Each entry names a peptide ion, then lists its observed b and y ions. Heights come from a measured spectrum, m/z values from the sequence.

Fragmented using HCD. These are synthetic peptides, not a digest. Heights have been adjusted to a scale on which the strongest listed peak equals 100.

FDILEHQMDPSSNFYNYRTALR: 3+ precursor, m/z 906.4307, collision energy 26
	175.119 = 7 [y1]
	263.103 = 6 [b2]
	376.187 = 12 [b3]
	618.313 = 4 [b5]
	755.372 = 9 [b6]
	794.897 = 100 [y13 2+]
	852.410 = 8 [y14 2+]
	883.431 = 10 [b7]
	917.931 = 17 [y15 2+]
	981.960 = 24 [y16 2+]
	1014.471 = 4 [b8]
	1050.489 = 28 [y17 2+]
	1115.011 = 16 [y18 2+]
	1129.498 = 24 [b9]
	1129.502 = 24 [b18 2+]
	1171.553 = 4 [y19 2+]

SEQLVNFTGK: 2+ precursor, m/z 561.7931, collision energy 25
	147.113 = 3 [y1]
	204.134 = 23 [y2]
	217.082 = 100 [b2]
	283.650 = 1 [y5 2+]
	305.182 = 23 [y3]
	333.184 = 5 [y6 2+]
	345.140 = 86 [b3]
	389.727 = 1 [y7 2+]
	452.250 = 25 [y4]
	453.756 = 59 [y8 2+]
	458.225 = 41 [b4]
	518.277 = 4 [y9 2+]
	557.293 = 14 [b5]
	566.293 = 82 [y5]
	665.362 = 99 [y6]
	671.336 = 2 [b6]
	778.446 = 80 [y7]
	818.404 = 3 [b7]
	906.504 = 62 [y8]
	919.452 = 2 [b8]
	976.473 = 1 [b9]
	1035.547 = 1 [y9]

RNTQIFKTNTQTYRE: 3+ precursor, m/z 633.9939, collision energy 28
	148.060 = 44 [y1]
	250.632 = 9 [b4 2+]
	304.162 = 11 [y2]
	467.225 = 13 [y3]
	495.280 = 48 [b8 2+]
	500.258 = 40 [b4]
	506.738 = 14 [y8 2+]
	552.301 = 30 [b9 2+]
	568.273 = 52 [y4]
	570.786 = 31 [y9 2+]
	602.825 = 14 [b10 2+]
	613.342 = 77 [b5]
	644.320 = 15 [y10 2+]
	696.331 = 49 [y5]
	760.410 = 100 [b6]
	797.379 = 46 [y6]
	872.437 = 10 [y14 2+]
	888.505 = 48 [b7]
	911.422 = 55 [y7]
	1012.469 = 84 [y8]
	1140.564 = 22 [y9]

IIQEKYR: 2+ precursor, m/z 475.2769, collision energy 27
	175.119 = 13 [y1]
	227.175 = 21 [b2]
	338.182 = 7 [y2]
	355.234 = 6 [b3]
	362.193 = 29 [y5 2+]
	418.735 = 58 [y6 2+]
	466.277 = 15 [y3]
	484.277 = 2 [b4]
	595.320 = 32 [y4]
	723.378 = 100 [y5]
	836.462 = 11 [y6]

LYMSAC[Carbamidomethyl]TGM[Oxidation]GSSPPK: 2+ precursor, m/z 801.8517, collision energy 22
	244.166 = 10 [y2]
	277.155 = 69 [b2]
	341.218 = 74 [y3]
	408.195 = 20 [b3]
	428.250 = 16 [y4]
	495.227 = 14 [b4]
	515.282 = 3 [y5]
	554.742 = 3 [y11 2+]
	566.264 = 15 [b5]
	572.304 = 11 [y6]
	598.258 = 10 [y12 2+]
	663.778 = 100 [y13 2+]
	719.339 = 3 [y7]
	726.295 = 11 [b6]
	745.310 = 19 [y14 2+]
	776.361 = 35 [y8]
	827.343 = 7 [b7]
	877.408 = 32 [y9]
	1031.400 = 3 [b9]
	1037.439 = 66 [y10]
	1108.476 = 33 [y11]
	1175.453 = 7 [b11]
	1195.508 = 62 [y12]
	1262.485 = 26 [b12]
	1326.549 = 26 [y13]

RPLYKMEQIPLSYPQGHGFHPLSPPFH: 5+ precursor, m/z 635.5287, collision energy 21
	156.077 = 31 [y1]
	397.713 = 68 [y7 2+]
	400.198 = 4 [y3]
	486.271 = 7 [b12 3+]
	497.251 = 16 [y4]
	518.925 = 100 [y14 3+]
	523.776 = 8 [b8 2+]
	530.309 = 5 [b4]
	572.976 = 4 [b14 3+]
	573.279 = 7 [y15 3+]
	580.318 = 73 [b9 2+]
	584.283 = 29 [y5]
	636.817 = 6 [y11 2+]
	639.985 = 6 [y17 3+]
	665.328 = 23 [y12 2+]
	672.336 = 99 [y18 3+]
	685.387 = 9 [b11 2+]
	710.030 = 10 [y19 3+]
	728.903 = 33 [b12 2+]
	748.386 = 6 [b19 3+]
	752.716 = 7 [y20 3+]
	777.884 = 51 [y14 2+]
	794.072 = 64 [b20 3+]
	794.420 = 90 [y7]
	810.434 = 49 [b13 2+]
	902.931 = 5 [y16 2+]
	1159.629 = 6 [b9]

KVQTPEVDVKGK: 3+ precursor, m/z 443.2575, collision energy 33
	147.113 = 10 [y1]
	204.134 = 46 [y2]
	216.152 = 23 [y4 2+]
	228.171 = 24 [b2]
	229.142 = 2 [b4 2+]
	273.666 = 8 [y5 2+]
	277.668 = 2 [b5 2+]
	323.200 = 7 [y6 2+]
	332.229 = 67 [y3]
	342.190 = 1 [b6 2+]
	356.229 = 19 [b3]
	431.298 = 57 [y4]
	436.248 = 28 [y8 2+]
	457.277 = 91 [b4]
	486.772 = 3 [y9 2+]
	546.325 = 100 [y5]
	554.330 = 6 [b5]
	600.335 = 2 [y11 2+]
	645.393 = 58 [y6]
	683.372 = 62 [b6]
	774.436 = 18 [y7]
	782.441 = 3 [b7]
	871.488 = 23 [y8]
	897.468 = 8 [b8]
	972.536 = 5 [y9]

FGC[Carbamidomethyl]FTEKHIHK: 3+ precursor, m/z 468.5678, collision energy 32
	147.113 = 50 [y1]
	205.097 = 24 [b2]
	284.172 = 38 [y2]
	365.128 = 17 [b3]
	397.256 = 12 [y3]
	446.754 = 12 [y7 2+]
	520.288 = 21 [y8 2+]
	534.315 = 20 [y4]
	600.303 = 23 [y9 2+]
	628.814 = 100 [y10 2+]
	662.410 = 10 [y5]
	791.452 = 11 [y6]
	892.500 = 16 [y7]
	1039.568 = 12 [y8]

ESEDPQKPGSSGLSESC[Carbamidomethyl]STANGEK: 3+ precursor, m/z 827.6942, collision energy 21
	147.113 = 6 [y1]
	447.220 = 14 [y4]
	461.151 = 24 [b4]
	477.203 = 14 [y9 2+]
	518.257 = 12 [y5]
	585.241 = 38 [y11 2+]
	600.262 = 18 [b12 2+]
	619.305 = 15 [y6]
	656.804 = 17 [b13 2+]
	706.337 = 39 [y7]
	764.842 = 28 [b15 2+]
	808.358 = 24 [b16 2+]
	814.358 = 23 [b7]
	834.362 = 100 [y17 2+]
	866.367 = 27 [y8]
	888.373 = 11 [b17 2+]
	898.410 = 26 [y18 2+]
	953.399 = 74 [y9]
	1010.966 = 96 [y20 2+]
	1068.479 = 30 [y21 2+]
	1074.953 = 11 [b21 2+]
	1082.442 = 31 [y10]
	1169.474 = 65 [y11]
	1312.602 = 20 [b13]

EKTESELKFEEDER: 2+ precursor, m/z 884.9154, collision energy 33
	175.119 = 20 [y1]
	258.145 = 13 [b2]
	304.162 = 100 [y2]
	359.193 = 9 [b3]
	419.188 = 10 [y3]
	488.235 = 5 [b4]
	548.231 = 10 [y4]
	641.302 = 7 [y10 2+]
	677.274 = 16 [y5]
	705.823 = 7 [y11 2+]
	756.347 = 28 [y12 2+]
	817.394 = 6 [b7]
	820.394 = 10 [y13 2+]
	824.342 = 45 [y6]
	945.489 = 6 [b8]
	952.437 = 34 [y7]
	1065.521 = 28 [y8]
	1194.564 = 11 [y9]
	1281.596 = 25 [y10]
	1410.638 = 9 [y11]
	1465.669 = 10 [b12]
	1511.686 = 17 [y12]